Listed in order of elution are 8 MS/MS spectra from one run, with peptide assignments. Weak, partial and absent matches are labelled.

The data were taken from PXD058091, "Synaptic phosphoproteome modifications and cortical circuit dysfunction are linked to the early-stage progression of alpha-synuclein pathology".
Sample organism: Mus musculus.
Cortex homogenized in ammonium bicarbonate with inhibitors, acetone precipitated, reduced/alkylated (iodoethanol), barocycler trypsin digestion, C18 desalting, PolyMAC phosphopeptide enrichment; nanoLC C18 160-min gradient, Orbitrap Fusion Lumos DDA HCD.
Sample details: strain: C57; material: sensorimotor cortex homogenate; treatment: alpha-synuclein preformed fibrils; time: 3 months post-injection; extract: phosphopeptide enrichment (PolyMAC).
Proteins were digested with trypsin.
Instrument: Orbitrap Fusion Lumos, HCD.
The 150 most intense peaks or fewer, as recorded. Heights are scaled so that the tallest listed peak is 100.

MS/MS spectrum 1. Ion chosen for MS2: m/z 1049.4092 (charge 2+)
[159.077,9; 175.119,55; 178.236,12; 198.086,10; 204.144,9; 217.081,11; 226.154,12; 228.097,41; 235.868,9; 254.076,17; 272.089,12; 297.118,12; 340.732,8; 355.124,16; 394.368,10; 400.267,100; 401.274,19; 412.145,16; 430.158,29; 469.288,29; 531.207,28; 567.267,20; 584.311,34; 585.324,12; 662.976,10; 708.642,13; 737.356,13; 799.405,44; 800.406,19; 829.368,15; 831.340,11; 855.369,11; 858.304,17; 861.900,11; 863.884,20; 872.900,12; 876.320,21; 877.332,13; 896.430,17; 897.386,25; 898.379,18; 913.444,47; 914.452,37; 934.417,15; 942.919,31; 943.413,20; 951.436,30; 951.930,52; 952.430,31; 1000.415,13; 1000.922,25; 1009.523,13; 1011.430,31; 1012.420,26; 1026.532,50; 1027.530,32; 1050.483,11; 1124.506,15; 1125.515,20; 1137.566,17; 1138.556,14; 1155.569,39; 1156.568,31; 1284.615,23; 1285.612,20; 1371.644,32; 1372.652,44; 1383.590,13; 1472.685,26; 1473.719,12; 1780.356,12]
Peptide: SAS(+79.97)SDTSEELNSQDS(+79.97)PKR (0.65) or SASS(+79.97)DTSEELNSQDS(+79.97)PKR (0.25) or SASSDT(+79.97)SEELNSQDS(+79.97)PKR (0.05)
Explained peaks for the first candidate:
m/z 159.077: b2
m/z 175.119: y1
m/z 217.081: internal-DT
m/z 226.154: internal-PK
m/z 228.097: b3-98
m/z 400.267: y3
m/z 401.274: y3 M+1
m/z 430.158: b5-98
m/z 469.288: y4-98
m/z 531.207: b6-98
m/z 567.267: y4
m/z 584.311: y5-98
m/z 799.405: y7-98
m/z 800.406: y7-98 M+1
m/z 876.320: b9-98
m/z 897.386: y7
m/z 913.444: y8-98
m/z 914.452: y8-98 M+1
m/z 1000.415: precursor-98^2
m/z 1000.922: precursor-98^2 M+1
m/z 1011.430: y8
m/z 1026.532: y9-98
m/z 1027.530: y9-98 M+1
m/z 1124.506: y9
m/z 1125.515: y9 M+1
m/z 1155.569: y10-98
m/z 1156.568: y10-98 M+1
m/z 1284.615: y11-98
m/z 1285.612: y11-98 M+1
m/z 1371.644: y12-98
m/z 1372.652: y12-98 M+1

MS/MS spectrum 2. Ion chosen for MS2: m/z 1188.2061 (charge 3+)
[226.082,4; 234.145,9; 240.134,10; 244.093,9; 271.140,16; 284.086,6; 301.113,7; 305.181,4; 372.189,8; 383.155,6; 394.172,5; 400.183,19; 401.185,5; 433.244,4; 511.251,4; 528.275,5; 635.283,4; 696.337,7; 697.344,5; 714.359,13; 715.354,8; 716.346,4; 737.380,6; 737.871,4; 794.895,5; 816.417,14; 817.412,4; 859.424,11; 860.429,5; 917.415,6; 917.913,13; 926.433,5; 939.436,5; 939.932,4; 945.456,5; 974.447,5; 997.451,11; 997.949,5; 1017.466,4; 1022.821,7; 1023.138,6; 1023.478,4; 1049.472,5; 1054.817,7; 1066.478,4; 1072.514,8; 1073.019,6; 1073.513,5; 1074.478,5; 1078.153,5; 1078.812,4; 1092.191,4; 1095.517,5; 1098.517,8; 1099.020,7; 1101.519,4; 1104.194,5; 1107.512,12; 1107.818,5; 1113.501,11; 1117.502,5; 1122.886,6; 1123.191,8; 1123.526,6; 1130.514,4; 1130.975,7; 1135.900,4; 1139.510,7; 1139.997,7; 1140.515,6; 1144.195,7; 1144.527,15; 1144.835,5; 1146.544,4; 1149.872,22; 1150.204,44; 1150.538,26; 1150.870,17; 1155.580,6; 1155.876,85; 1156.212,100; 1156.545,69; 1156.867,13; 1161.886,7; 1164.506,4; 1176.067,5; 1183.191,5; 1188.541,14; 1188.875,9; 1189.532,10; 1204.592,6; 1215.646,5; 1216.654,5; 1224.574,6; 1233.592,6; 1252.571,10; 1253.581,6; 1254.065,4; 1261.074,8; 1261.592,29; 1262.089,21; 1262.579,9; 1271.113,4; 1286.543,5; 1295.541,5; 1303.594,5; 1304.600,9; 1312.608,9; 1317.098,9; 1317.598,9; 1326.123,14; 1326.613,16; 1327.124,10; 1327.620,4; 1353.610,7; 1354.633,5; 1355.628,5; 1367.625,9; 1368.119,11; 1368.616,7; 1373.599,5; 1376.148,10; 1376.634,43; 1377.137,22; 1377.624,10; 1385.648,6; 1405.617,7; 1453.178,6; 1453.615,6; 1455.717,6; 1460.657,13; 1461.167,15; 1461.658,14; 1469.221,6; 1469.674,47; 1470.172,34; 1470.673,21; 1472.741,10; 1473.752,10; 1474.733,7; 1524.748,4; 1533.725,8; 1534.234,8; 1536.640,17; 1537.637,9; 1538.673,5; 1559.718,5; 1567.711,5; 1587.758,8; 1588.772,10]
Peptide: VGNEKWTEGGGHS(+79.97)REGVDDQESLRPSNQQASK (0.80) or VGNEKWT(+79.97)EGGGHSREGVDDQESLRPSNQQASK (0.10)
Explained peaks for the first candidate:
m/z 234.145: y2
m/z 271.140: b3
m/z 305.181: y3
m/z 372.189: a4
m/z 383.155: b4-17
m/z 400.183: b4
m/z 401.185: b4 M+1
m/z 433.244: y4
m/z 511.251: b5-17
m/z 528.275: b5
m/z 696.337: b6-18
m/z 697.344: b6-18 M+1
m/z 714.359: b6
m/z 859.424: y8
m/z 860.429: y8 M+1
m/z 926.433: b8-18
m/z 939.436: b18-98^2
m/z 939.932: b18-98^2 M+1
m/z 1072.514: y19^2
m/z 1073.019: y19^2 M+1
m/z 1073.513: y19^2 M+2
m/z 1215.646: y11
m/z 1216.654: y11 M+1
m/z 1224.574: a12
m/z 1252.571: b12
m/z 1253.581: b12 M+1
m/z 1261.074: y24-98^2
m/z 1303.594: b24-98^2
m/z 1376.148: y26-98^2
m/z 1455.717: y13-17
m/z 1472.741: y13
m/z 1473.752: y13 M+1
m/z 1587.758: y14
m/z 1588.772: y14 M+1

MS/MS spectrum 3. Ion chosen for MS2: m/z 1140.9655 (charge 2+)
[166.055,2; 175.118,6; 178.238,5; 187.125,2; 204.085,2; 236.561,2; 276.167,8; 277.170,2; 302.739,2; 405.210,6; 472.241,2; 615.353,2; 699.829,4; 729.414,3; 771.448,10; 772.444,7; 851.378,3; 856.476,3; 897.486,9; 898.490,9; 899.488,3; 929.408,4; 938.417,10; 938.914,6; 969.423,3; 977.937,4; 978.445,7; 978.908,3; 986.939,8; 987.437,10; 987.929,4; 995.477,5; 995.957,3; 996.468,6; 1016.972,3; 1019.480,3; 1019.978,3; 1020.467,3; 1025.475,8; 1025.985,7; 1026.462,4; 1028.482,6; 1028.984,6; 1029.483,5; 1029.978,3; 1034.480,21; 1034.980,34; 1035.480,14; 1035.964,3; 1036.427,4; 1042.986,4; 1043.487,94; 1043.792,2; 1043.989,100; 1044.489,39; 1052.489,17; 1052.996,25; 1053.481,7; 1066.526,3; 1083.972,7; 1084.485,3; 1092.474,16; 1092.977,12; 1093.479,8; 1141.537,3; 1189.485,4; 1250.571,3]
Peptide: LPSSSS(+79.97)EMGSQDGS(+79.97)PLRETR (0.40) or LPSSSSEMGS(+79.97)QDGS(+79.97)PLRETR (0.30) or LPS(+79.97)SSSEMGSQDGS(+79.97)PLRETR (0.05) or LPSS(+79.97)SSEMGSQDGS(+79.97)PLRETR (0.05)
Explained peaks for the first candidate:
m/z 175.118: y1
m/z 276.167: y2
m/z 277.170: y2 M+1
m/z 405.210: y3
m/z 472.241: b5
m/z 771.448: y6
m/z 897.486: y8-98
m/z 898.490: y8-98 M+1
m/z 899.488: y8-98 M+2
m/z 978.445: y8-17
m/z 995.477: y8

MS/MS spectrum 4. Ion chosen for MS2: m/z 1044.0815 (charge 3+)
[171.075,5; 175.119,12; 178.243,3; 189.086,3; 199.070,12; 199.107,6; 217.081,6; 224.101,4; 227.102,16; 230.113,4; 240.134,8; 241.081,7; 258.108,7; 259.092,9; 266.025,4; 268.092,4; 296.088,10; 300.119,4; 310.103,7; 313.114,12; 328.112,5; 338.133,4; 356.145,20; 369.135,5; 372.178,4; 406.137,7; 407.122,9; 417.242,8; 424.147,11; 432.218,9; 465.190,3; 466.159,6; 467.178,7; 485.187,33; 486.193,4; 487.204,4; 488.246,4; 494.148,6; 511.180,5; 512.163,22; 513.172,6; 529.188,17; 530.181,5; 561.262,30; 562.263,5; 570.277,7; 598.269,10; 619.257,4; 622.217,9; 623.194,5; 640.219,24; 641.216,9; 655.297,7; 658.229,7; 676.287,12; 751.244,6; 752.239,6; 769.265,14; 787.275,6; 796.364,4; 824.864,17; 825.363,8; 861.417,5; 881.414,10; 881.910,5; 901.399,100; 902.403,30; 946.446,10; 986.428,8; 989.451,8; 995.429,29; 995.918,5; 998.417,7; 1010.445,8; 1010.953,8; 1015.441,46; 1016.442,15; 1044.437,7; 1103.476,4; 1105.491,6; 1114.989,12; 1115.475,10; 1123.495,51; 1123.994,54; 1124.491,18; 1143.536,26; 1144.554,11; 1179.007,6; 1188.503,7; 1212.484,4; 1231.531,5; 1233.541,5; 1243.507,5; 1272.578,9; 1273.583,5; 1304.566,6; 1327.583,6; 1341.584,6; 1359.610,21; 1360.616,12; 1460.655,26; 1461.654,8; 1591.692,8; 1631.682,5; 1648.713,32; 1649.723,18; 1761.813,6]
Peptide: ESES(+79.97)DQEPEEEIGMTSEKNPQDEQER (0.85) or ES(+79.97)ESDQEPEEEIGMTSEKNPQDEQER (0.10)
Explained peaks for the first candidate:
m/z 175.119: y1
m/z 189.086: a2
m/z 199.070: b2-18
m/z 199.107: internal-EP-28
m/z 217.081: b2
m/z 227.102: internal-EP
m/z 230.113: internal-QE-28
m/z 241.081: internal-EE-18
m/z 258.108: internal-QE
m/z 259.092: internal-EE
m/z 328.112: b3-18
m/z 338.133: internal-EPE-18
m/z 356.145: internal-EPE
m/z 372.178: internal-EEI
m/z 432.218: y3
m/z 485.187: internal-EPEE
m/z 486.193: internal-EPEE M+1
m/z 561.262: y4
m/z 562.263: y4 M+1
m/z 598.269: internal-PEEEI
m/z 658.229: b6-98
m/z 676.287: y5
m/z 787.275: b7-98
m/z 824.864: y14^2
m/z 825.363: y14^2 M+1
m/z 881.414: y15^2
m/z 881.910: y15^2 M+1
m/z 901.399: y7
m/z 902.403: y7 M+1
m/z 998.417: y8-17
m/z 1010.445: y17^2
m/z 1010.953: y17^2 M+1
m/z 1015.441: y8
m/z 1016.442: y8 M+1
m/z 1114.989: y19-17^2
m/z 1123.495: y19^2
m/z 1123.994: y19^2 M+1
m/z 1124.491: y19^2 M+2
m/z 1143.536: y9
m/z 1272.578: y10
m/z 1273.583: y10 M+1
m/z 1359.610: y11
m/z 1360.616: y11 M+1
m/z 1460.655: y12
m/z 1461.654: y12 M+1
m/z 1591.692: y13
m/z 1631.682: y14-17
m/z 1648.713: y14
m/z 1649.723: y14 M+1
m/z 1761.813: y15

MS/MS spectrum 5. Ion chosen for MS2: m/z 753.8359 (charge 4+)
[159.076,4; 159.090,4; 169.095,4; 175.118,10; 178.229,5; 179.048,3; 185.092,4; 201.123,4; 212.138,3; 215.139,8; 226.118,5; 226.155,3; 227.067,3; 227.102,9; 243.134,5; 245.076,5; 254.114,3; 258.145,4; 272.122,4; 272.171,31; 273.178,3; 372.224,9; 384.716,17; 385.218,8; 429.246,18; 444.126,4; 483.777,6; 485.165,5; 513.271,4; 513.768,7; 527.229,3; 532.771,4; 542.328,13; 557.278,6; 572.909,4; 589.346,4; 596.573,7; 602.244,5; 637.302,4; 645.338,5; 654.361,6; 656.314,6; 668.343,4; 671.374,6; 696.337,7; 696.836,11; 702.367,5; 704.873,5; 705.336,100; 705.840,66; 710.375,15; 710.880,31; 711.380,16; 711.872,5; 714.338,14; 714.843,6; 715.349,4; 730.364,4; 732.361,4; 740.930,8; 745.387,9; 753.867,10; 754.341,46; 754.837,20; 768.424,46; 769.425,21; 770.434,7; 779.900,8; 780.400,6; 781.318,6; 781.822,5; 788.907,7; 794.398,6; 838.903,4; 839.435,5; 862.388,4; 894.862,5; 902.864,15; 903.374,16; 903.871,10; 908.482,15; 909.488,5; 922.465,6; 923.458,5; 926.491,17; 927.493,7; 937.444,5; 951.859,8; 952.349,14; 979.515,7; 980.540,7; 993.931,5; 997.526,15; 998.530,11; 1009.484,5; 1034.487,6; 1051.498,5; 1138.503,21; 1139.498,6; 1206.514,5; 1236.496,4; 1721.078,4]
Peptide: SKDKWSTDQEDGS(+79.97)DQDLAGTPELGPQK (0.40) or SKDKWST(+79.97)DQEDGSDQDLAGTPELGPQK (0.30) or SKDKWS(+79.97)TDQEDGSDQDLAGTPELGPQK (0.15)
Explained peaks for the first candidate:
m/z 159.090: Imm-W
m/z 258.145: y2-17
m/z 372.224: y3
m/z 384.716: y7^2
m/z 385.218: y7^2 M+1
m/z 429.246: y4
m/z 542.328: y5
m/z 596.573: b15^3
m/z 645.338: b5
m/z 668.343: y13-18^2
m/z 671.374: y6
m/z 732.361: b6
m/z 768.424: y7
m/z 769.425: y7 M+1
m/z 770.434: y7 M+2
m/z 781.318: b21^3
m/z 902.864: b16-98^2
m/z 908.482: y9-18
m/z 909.488: y9-18 M+1
m/z 926.491: y9
m/z 927.493: y9 M+1
m/z 951.859: b16^2
m/z 979.515: y10-18
m/z 997.526: y10
m/z 998.530: y10 M+1

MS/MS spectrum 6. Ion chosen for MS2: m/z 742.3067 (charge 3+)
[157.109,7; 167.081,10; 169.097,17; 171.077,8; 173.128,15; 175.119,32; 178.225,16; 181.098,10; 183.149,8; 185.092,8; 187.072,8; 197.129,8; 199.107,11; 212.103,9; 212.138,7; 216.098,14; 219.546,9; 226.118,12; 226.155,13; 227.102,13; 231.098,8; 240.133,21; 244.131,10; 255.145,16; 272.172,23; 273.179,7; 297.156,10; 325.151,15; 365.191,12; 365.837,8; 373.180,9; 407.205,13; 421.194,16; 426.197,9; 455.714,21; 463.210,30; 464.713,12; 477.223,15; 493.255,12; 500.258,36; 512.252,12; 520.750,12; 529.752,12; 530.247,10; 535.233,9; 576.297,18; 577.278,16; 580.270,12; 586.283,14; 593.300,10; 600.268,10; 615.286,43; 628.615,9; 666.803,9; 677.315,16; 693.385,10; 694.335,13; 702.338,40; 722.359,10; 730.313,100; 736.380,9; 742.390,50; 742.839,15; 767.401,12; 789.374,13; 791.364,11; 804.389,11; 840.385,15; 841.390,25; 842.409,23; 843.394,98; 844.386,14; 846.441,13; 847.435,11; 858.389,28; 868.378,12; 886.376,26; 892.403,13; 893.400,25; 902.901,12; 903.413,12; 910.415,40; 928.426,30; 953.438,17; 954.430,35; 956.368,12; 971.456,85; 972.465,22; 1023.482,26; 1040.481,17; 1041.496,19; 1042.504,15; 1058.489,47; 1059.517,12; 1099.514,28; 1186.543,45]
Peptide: KPPEFEGGESLS(+79.97)SGS(+79.97)LC(+57.02)QR (0.95)
Explained peaks:
m/z 157.109: y1-18
m/z 175.119: y1
m/z 226.155: b2
m/z 463.210: y3
m/z 477.223: b9-18^2
m/z 520.750: b10-18^2
m/z 529.752: b10^2
m/z 535.233: y9-98^2
m/z 576.297: y4
m/z 577.278: b11-18^2
m/z 586.283: b11^2
m/z 600.268: internal-PPEFE
m/z 702.338: y6-98
m/z 789.374: y7-98
m/z 842.409: b8
m/z 953.438: b9-18
m/z 954.430: b9-17
m/z 956.368: y8-98
m/z 971.456: b9
m/z 972.465: b9 M+1
m/z 1040.481: b10-18
m/z 1058.489: b10
Probably mixed in: NLHQSNFSLSGAQIDDNNPR, 3+, precursor 743.02. Ions: y2 272.172, b4 493.255, y4 500.258, y5 615.286, b6 694.335, y6 730.313, y7 843.394, b8 928.426, y10 1099.514, y11 1186.543

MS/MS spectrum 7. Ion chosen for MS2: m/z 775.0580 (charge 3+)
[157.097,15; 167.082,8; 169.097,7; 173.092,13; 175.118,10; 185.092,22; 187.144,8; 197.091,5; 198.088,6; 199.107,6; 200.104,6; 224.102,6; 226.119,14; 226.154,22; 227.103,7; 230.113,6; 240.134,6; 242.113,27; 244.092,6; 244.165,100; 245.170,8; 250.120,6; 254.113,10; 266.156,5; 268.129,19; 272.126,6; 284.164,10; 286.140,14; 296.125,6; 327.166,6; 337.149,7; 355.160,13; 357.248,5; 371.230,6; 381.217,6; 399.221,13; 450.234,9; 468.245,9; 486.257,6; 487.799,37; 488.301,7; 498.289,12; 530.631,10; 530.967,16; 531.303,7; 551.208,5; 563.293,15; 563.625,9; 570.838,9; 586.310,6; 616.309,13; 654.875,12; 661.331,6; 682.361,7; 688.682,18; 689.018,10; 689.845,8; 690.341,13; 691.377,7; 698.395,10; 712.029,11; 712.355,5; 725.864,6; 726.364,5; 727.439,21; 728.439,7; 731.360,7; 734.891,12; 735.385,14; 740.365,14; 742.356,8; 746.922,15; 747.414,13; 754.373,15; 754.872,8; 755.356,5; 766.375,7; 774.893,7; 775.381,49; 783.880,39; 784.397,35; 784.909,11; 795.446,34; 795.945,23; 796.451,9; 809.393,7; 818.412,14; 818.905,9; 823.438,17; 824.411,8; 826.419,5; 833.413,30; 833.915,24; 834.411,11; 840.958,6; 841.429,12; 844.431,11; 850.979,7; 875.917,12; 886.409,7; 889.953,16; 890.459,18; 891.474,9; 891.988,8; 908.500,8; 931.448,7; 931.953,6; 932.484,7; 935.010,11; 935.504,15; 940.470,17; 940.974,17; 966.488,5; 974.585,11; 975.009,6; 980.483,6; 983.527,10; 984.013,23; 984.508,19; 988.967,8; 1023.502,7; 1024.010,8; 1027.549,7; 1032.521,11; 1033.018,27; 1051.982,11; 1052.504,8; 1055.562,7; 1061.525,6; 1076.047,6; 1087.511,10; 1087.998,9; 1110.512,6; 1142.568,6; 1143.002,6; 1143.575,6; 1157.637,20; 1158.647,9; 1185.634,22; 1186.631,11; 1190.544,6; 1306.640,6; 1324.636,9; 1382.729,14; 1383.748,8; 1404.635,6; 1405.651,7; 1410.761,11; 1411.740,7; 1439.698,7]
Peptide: ATSPSTLVSTGPSSRS(+79.97)PATTLPK (0.65) or ATSPSTLVSTGPSS(+79.97)RSPATTLPK (0.15) or ATSPSTLVSTGPS(+79.97)SRSPATTLPK (0.10)
Explained peaks for the first candidate:
m/z 173.092: b2
m/z 226.154: y2-18
m/z 242.113: b3-18
m/z 244.165: y2
m/z 245.170: y2 M+1
m/z 254.113: internal-SPS-18
m/z 268.129: internal-TSP-18
m/z 272.126: internal-SPS
m/z 286.140: internal-TSP
m/z 357.248: y3
m/z 399.221: internal-PSTL
m/z 498.289: internal-PSTLV
m/z 661.331: y12^2
m/z 688.682: y20^3
m/z 689.018: y20^3 M+1
m/z 689.845: y13^2
m/z 690.341: y13^2 M+1
m/z 691.377: y14-98^2
m/z 727.439: y7
m/z 728.439: y7 M+1
m/z 731.360: y14-18^2
m/z 734.891: y15-98^2
m/z 740.365: y14^2
m/z 783.880: y15^2
m/z 824.411: y16-18^2
m/z 826.419: b9-18
m/z 833.413: y16^2
m/z 833.915: y16^2 M+1
m/z 834.411: y16^2 M+2
m/z 840.958: y17-98^2
m/z 844.431: b9
m/z 889.953: y17^2
m/z 890.459: y17^2 M+1
m/z 935.010: y19-98^2
m/z 935.504: y19-98^2 M+1
m/z 940.470: y18^2
m/z 940.974: y18^2 M+1
m/z 983.527: y20-98^2
m/z 984.013: y19^2
m/z 984.508: y19^2 M+1
m/z 1023.502: y20-18^2
m/z 1024.010: y20-18^2 M+1
m/z 1032.521: y20^2
m/z 1076.047: y21^2
m/z 1411.740: b15-18

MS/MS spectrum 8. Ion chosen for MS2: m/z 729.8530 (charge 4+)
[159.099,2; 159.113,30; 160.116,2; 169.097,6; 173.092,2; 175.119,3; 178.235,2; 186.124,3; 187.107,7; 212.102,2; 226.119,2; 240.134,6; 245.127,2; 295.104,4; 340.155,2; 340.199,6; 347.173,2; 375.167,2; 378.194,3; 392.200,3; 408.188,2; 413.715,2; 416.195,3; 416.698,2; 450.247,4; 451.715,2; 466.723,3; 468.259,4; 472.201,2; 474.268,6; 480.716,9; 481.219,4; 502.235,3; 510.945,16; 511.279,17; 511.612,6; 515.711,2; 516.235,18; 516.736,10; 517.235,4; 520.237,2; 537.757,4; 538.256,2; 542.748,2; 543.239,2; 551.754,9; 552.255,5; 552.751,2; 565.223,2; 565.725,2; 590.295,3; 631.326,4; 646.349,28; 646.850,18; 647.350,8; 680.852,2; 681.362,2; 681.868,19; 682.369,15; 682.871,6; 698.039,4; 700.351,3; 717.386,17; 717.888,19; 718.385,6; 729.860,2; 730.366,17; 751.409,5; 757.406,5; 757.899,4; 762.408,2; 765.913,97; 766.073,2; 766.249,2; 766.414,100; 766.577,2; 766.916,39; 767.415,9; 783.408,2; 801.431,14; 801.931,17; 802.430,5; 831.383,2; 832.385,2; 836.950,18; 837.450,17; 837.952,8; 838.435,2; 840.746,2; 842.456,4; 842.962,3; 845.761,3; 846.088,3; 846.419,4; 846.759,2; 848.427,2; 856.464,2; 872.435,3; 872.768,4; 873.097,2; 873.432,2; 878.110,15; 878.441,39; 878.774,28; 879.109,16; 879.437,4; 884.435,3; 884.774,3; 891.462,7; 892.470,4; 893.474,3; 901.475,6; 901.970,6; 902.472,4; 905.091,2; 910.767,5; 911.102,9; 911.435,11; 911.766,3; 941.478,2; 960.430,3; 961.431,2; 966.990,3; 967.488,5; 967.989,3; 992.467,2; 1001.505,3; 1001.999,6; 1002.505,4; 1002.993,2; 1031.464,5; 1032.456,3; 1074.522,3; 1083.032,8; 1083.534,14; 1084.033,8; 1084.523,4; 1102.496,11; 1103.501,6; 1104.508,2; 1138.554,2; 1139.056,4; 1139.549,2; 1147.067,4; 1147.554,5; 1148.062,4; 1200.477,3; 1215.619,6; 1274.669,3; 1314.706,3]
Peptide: SVPGGKQYS(+79.97)MEAAPAAPFRPSQGFLSR (0.98)
Explained peaks:
m/z 159.113: a2
m/z 160.116: a2 M+1
m/z 169.097: b2-18
m/z 175.119: y1
m/z 187.107: b2
m/z 212.102: internal-PGG
m/z 240.134: internal-AAP
m/z 245.127: y2-17
m/z 340.199: internal-PGGK
m/z 468.259: internal-PGGKQ
m/z 510.945: y14^3
m/z 511.279: y14^3 M+1
m/z 511.612: y14^3 M+2
m/z 646.349: y11^2
m/z 646.850: y11^2 M+1
m/z 647.350: y11^2 M+2
m/z 681.868: y12^2
m/z 682.369: y12^2 M+1
m/z 682.871: y12^2 M+2
m/z 717.386: y13^2
m/z 717.888: y13^2 M+1
m/z 718.385: y13^2 M+2
m/z 757.406: y14-17^2
m/z 765.913: y14^2
m/z 766.414: y14^2 M+1
m/z 766.916: y14^2 M+2
m/z 767.415: y14^2 M+3
m/z 801.431: y15^2
m/z 801.931: y15^2 M+1
m/z 802.430: y15^2 M+2
m/z 836.950: y16^2
m/z 837.450: y16^2 M+1
m/z 837.952: y16^2 M+2
m/z 891.462: y8
m/z 892.470: y8 M+1
m/z 893.474: y8 M+2
m/z 901.475: y17^2
m/z 901.970: y17^2 M+1
m/z 902.472: y17^2 M+2
m/z 910.767: y25^3
m/z 911.102: y25^3 M+1
m/z 911.435: y25^3 M+2
m/z 911.766: y25^3 M+3
m/z 966.990: y18^2
m/z 967.488: y18^2 M+1
m/z 967.989: y18^2 M+2
m/z 1001.505: y19-98^2
m/z 1001.999: y19-98^2 M+1
m/z 1002.505: y19-98^2 M+2
m/z 1083.032: y20-98^2
m/z 1083.534: y20-98^2 M+1
m/z 1084.033: y20-98^2 M+2
m/z 1147.067: y21-98^2
m/z 1274.669: y11-17